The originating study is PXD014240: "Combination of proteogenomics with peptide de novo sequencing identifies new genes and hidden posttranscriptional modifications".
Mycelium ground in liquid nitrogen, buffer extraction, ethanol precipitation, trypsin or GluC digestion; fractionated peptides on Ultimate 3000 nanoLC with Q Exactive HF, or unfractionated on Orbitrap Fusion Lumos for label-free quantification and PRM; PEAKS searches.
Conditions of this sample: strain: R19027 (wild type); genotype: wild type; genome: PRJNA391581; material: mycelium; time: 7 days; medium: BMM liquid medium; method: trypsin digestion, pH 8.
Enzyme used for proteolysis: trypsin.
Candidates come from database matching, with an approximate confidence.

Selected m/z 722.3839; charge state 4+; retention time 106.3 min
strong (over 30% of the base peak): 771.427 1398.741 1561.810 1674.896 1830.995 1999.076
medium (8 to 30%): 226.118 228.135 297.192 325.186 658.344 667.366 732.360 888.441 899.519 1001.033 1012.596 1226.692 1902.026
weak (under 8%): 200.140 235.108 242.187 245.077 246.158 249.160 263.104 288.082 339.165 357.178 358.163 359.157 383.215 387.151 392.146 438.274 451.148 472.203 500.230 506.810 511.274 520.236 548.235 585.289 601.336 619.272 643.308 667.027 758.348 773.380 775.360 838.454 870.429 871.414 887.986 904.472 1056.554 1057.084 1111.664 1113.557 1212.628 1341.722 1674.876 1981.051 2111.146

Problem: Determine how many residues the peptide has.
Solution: 26 residues long.

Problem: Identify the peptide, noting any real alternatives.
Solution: GVFDELNLPAGVLYGDDVLKLFQHAR (99%)

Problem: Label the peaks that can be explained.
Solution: 246.158 [y2], 383.215 [y3], 511.274 [y4], 658.344 [y5], 771.427 [y6], 899.519 [y7], 1012.596 [y8], 506.810 [y8(2+)], 1111.664 [y9], 1226.692 [y10], 1341.722 [y11], 1398.741 [y12], 1561.810 [y13], 1674.896 [y14], 1830.995 [y16], 1902.026 [y17], 1999.076 [y18], 667.027 [y18(3+)], 548.235 [b5], 775.360 [b7], 888.441 [b8], 1113.557 [b11], 1212.628 [b12], 1981.051 [y18-18], 643.308 [b6-18], 758.348 [b7-17], 870.429 [b8-18], 871.414 [b8-17], 200.140 [int(LN-28)], 226.118 [int(PAG)], 228.135 [int(LN)], 235.108 [int(FD-28)], 242.187 [int(LK)], 245.077 [int(DE)], 263.104 [int(FD)], 288.082 [int(GDD)], 325.186 [int(NLP)], 339.165 [int(ELN-18)], 357.178 [int(ELN)], 358.163 [int(DEL)], 387.151 [int(GDDV)], 392.146 [int(FDE)], 438.274 [int(LNLP)], 451.148 [int(YGDD)], 472.203 [int(DELN)], 601.336 [int(PAGVLY)]

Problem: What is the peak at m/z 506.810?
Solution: The peak at m/z 506.810 is assigned to y8(2+), which represents the last 8 residues (LKLFQHAR), charge 2+.

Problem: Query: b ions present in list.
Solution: b5, b7, b8, b11 and b12.